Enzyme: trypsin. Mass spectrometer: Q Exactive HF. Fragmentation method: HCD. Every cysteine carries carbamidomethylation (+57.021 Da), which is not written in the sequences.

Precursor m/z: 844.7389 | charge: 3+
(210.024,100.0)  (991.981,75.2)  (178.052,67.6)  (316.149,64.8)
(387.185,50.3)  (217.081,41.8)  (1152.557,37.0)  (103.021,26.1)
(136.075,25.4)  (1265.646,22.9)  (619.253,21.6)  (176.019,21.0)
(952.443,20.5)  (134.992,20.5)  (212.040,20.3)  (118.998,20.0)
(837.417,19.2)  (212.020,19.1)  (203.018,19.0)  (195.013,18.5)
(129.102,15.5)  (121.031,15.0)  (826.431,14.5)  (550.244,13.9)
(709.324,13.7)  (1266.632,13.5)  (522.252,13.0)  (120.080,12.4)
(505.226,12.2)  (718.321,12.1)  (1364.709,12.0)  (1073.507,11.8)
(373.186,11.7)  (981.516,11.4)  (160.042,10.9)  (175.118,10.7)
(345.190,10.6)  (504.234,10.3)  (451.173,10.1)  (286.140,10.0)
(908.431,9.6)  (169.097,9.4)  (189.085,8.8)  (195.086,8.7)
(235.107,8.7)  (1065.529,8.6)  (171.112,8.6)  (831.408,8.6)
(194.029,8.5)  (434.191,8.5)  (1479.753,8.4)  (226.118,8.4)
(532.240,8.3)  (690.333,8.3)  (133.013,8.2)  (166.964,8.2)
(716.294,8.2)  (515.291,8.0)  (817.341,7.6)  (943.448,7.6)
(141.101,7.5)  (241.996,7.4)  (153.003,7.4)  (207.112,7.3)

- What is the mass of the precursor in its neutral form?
  Mass (neutral) 2531.195 Da, computed as (m/z − 1.00728) × 3.

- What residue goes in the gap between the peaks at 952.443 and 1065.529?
  The two peaks differ by 113.086; this matches leucine or isoleucine (L/I), residue mass 113.084.

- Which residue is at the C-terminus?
  Arginine, written R.

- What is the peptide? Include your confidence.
    TDVAYPAGFMDVISIDKSGENFR: secure

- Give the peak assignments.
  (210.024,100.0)[n/a]  (991.981,75.2)[y18++]  (178.052,67.6)[n/a]  (316.149,64.8)[b3]
(387.185,50.3)[b4]  (217.081,41.8)[b2]  (1152.557,37.0)[y10]  (103.021,26.1)[n/a]
(136.075,25.4)[immonium Y]  (1265.646,22.9)[y11]  (619.253,21.6)[PAGFMD internal]  (176.019,21.0)[n/a]
(952.443,20.5)[y8]  (134.992,20.5)[n/a]  (212.040,20.3)[n/a]  (118.998,20.0)[n/a]
(837.417,19.2)[y7]  (212.020,19.1)[n/a]  (203.018,19.0)[n/a]  (195.013,18.5)[n/a]
(129.102,15.5)[n/a]  (121.031,15.0)[n/a]  (826.431,14.5)[n/a]  (550.244,13.9)[b5]
(709.324,13.7)[y6]  (1266.632,13.5)[n/a]  (522.252,13.0)[a5]  (120.080,12.4)[immonium F]
(505.226,12.2)[n/a]  (718.321,12.1)[n/a]  (1364.709,12.0)[y12]  (1073.507,11.8)[y19++]
(373.186,11.7)[PAGF internal]  (981.516,11.4)[n/a]  (160.042,10.9)[n/a]  (175.118,10.7)[y1]
(345.190,10.6)[n/a]  (504.234,10.3)[n/a]  (451.173,10.1)[n/a]  (286.140,10.0)[DVA internal]
(908.431,9.6)[n/a]  (169.097,9.4)[PA internal]  (189.085,8.8)[a2]  (195.086,8.7)[n/a]
(235.107,8.7)[AY internal]  (1065.529,8.6)[y9]  (171.112,8.6)[VA internal]  (831.408,8.6)[n/a]
(194.029,8.5)[n/a]  (434.191,8.5)[n/a]  (1479.753,8.4)[n/a]  (226.118,8.4)[PAG internal]
(532.240,8.3)[b5-H2O]  (690.333,8.3)[n/a]  (133.013,8.2)[n/a]  (166.964,8.2)[n/a]
(716.294,8.2)[n/a]  (515.291,8.0)[n/a]  (817.341,7.6)[n/a]  (943.448,7.6)[y17++]
(141.101,7.5)[PA-CO internal]  (241.996,7.4)[n/a]  (153.003,7.4)[n/a]  (207.112,7.3)[AY-CO internal]

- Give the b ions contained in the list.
  b2, b3, b4 and b5.

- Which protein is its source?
  40S ribosomal protein S4 (Rps4l, Q3V1Z5), residues 78 to 100.

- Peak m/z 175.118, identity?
  The peak at m/z 175.118 comes from y1, that is, the last residue (R), charge 1+.

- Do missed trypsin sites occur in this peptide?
  It contains 1, located after K17.